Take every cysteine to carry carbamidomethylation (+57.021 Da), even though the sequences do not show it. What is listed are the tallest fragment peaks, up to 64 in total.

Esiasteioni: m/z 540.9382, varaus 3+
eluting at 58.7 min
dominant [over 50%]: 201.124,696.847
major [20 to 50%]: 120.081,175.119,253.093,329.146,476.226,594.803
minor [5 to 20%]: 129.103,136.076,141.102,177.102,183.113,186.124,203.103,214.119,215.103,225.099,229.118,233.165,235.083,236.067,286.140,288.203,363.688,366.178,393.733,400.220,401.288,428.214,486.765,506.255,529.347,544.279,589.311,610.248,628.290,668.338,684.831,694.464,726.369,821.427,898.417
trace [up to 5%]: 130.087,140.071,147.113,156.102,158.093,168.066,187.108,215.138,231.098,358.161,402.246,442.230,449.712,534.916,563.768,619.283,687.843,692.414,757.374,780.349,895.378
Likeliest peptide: DLGFTDADRVENIR (99%)
PTMs: none; Theoretical neutral mass: 1619.7903 Da; Precursor error: +1.5 ppm; Source protein: Multifunctional fusion protein (cysC, A1BAB6); Protein positions: 515-528; Observed mass: 1619.793 Da
Fragment annotation:
  120.081 imm. F
  158.093 y(1)-NH3+
  175.119 y(1)+
  201.124 a(2)+
  229.118 b(2)+
  286.140 b(3)+
  288.203 y(2)+
  393.733 y(6)++
  402.246 y(3)+
  486.765 y(8)++
  544.279 y(9)++
  594.803 y(10)++
  668.338 y(11)++
  687.843 y(12)-H2O++
  696.847 y(12)++
Probably co-isolated: DHIEDLGDHIWDR, 3+, precursor 540.92. Ions: b(2)+ 253.093, b(3)+ 366.178, y(3)+ 476.226, y(4)+ 589.311, b(5)+ 610.248, y(5)+ 726.369, b(7)+ 780.349, b(8)+ 895.378, y(7)+ 898.417

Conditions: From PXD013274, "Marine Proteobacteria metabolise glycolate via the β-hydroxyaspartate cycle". Species of origin: Paracoccus denitrificans PD1222. Sample conditions: strain: PD1222; material: cells; time: mid-exponential phase; extract: SDS lysate, tryptic peptides (SP3). Protein cleavage by trypsin. Source instrument: Q Exactive.